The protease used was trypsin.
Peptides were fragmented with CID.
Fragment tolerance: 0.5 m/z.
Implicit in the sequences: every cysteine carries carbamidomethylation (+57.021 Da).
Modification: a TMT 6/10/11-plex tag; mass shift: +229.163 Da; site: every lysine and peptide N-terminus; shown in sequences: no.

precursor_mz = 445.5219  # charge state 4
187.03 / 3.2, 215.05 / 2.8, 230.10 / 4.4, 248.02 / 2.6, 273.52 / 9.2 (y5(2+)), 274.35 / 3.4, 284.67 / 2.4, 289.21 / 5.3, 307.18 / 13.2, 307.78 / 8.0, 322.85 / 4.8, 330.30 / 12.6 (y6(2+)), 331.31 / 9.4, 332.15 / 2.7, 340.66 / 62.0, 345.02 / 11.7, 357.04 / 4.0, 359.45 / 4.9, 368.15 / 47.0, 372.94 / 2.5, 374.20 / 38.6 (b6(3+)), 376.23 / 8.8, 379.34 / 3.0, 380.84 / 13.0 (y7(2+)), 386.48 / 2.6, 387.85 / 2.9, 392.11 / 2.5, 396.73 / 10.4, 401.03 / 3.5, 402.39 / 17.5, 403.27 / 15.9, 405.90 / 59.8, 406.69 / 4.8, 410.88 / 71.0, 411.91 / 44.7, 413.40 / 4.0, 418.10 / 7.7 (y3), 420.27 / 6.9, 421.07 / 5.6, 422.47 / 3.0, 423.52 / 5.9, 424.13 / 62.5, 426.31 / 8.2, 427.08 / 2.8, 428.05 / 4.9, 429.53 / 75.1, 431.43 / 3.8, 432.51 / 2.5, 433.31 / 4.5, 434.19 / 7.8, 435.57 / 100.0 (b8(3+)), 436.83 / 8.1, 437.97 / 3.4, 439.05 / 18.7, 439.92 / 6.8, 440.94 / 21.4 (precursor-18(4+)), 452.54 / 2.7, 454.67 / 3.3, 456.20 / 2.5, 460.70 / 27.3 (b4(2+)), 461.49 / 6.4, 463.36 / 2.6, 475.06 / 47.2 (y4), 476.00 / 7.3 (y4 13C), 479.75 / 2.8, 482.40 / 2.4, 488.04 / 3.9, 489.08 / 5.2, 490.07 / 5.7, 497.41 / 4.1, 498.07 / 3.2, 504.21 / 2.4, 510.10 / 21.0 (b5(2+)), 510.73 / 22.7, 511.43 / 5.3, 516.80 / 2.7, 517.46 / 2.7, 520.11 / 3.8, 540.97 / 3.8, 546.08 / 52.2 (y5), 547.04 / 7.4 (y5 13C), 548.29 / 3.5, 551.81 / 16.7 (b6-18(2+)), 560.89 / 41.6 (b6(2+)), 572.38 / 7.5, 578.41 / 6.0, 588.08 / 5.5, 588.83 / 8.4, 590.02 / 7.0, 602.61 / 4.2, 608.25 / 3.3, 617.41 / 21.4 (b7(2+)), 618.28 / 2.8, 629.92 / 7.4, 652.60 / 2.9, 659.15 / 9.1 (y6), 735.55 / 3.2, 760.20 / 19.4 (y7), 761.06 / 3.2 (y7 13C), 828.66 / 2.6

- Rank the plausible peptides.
  - KPHVVTIAGENR [very strong, 98%]

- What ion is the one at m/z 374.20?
  The signal at m/z 374.20 is annotated b6(3+): the first 6 residues (KPHVVT), charge 3+.